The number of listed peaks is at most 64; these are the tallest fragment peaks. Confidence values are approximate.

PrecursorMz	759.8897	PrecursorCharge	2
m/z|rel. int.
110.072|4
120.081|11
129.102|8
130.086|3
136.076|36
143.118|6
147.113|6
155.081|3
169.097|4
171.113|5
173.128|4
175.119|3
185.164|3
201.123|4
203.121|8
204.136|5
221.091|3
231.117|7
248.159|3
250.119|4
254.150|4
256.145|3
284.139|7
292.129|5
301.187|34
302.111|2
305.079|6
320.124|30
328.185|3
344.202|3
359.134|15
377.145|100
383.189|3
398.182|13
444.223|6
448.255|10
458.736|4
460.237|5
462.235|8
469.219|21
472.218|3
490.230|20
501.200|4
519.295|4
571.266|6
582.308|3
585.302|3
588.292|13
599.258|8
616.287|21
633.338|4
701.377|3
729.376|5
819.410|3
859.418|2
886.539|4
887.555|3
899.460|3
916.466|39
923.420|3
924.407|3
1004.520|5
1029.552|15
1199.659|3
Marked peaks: {"y1 +K": 147.113, "y2 +G": 204.136, "y3 +P": 301.187, "y4 +F": 448.255, "y5 +A": 519.295, "y6 +N": 633.338, "y7 +W": 819.410, "y8 +P": 916.466, "y8(2+)": 458.736, "y9 +I": 1029.552, "y11 +GI": 1199.659, "b2 +(fo)-QY": 320.124, "b3 +G": 377.145, "b4 +I": 490.230, "y1-H2O": 129.102, "y1-NH3": 130.086, "b2-H2O": 302.111, "b3-H2O": 359.134, "b4-H2O": 472.218, "b5-H2O": 585.302, "a2": 292.129, "a4": 462.235, "internal-GI-CO": 143.118, "internal-PG": 155.081, "internal-GI": 171.113, "internal-YG": 221.091, "internal-PW-CO": 256.145, "internal-PW": 284.139, "internal-PWN": 398.182, "internal-PWNA": 469.219, "internal-PWNAF": 616.287, "immonium F": 120.081, "immonium Y": 136.076}
Peptide call: (fo)-QYGIIPWNAFPGK
Reliability: 90%
PTMs: formylation on the N-terminus | Formula: C74H103N17O18 | Explained intensity: 77% | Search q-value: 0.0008 | From protein: Neuronal membrane glycoprotein M6-b (Gpm6b, P35803) | Location: 231-243 | Taxon: Mus musculus | Observed mass: 1517.765 Da

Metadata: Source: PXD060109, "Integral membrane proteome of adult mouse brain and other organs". The sample analysed here came from Mus musculus. Protein cleavage by trypsin.